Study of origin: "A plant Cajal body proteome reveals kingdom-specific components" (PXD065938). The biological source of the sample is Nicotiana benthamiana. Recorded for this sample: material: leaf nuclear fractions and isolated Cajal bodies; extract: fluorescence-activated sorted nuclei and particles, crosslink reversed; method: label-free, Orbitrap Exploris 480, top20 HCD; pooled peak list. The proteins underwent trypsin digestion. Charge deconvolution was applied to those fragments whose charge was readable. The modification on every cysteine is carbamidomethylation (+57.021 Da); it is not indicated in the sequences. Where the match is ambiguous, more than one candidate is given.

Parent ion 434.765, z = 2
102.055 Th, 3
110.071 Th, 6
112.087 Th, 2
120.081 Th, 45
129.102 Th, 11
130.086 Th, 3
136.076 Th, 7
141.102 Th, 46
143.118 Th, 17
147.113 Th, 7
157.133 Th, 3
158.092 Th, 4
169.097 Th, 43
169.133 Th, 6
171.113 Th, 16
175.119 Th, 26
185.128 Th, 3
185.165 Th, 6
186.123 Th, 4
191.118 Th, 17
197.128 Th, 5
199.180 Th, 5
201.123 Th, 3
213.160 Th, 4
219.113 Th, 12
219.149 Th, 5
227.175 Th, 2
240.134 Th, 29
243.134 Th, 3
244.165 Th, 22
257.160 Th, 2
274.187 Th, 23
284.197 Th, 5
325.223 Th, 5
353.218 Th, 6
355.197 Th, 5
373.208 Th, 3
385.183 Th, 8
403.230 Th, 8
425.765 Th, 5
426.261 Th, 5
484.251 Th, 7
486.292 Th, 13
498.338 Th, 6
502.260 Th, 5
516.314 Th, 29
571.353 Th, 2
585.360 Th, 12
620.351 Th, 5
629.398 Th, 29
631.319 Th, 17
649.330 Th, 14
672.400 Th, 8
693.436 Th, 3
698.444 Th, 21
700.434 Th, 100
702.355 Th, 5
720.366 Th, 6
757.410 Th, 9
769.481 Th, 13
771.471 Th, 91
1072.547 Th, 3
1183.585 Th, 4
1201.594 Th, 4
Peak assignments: {"y1": 175.12, "y2": 274.19, "y3": 403.23, "y4": 516.31, "y5": 629.40, "y6": 700.43, "y7": 771.47, "b2": 169.10, "b3": 240.13, "b4": 353.22, "y1-NH3": 158.09, "y2-NH3": 257.16, "a2": 141.10, "a4": 325.22, "parent-H2O++": 425.77, "internal AL-CO": 157.13, "internal AL": 185.13, "internal LL-CO": 199.18, "internal LL": 227.18, "internal LE": 243.13, "Imm-E": 102.06, "Imm-R-NH3": 112.09}
Peptide call: PAALLEVR [99%]
Modifications: none
Calculated monoisotopic mass: 867.5178 Da
Matched intensity: 55%
Cleavages seen: 7 of 7
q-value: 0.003
Observed mass: 867.515 Da
Residues whose order the peaks leave open: none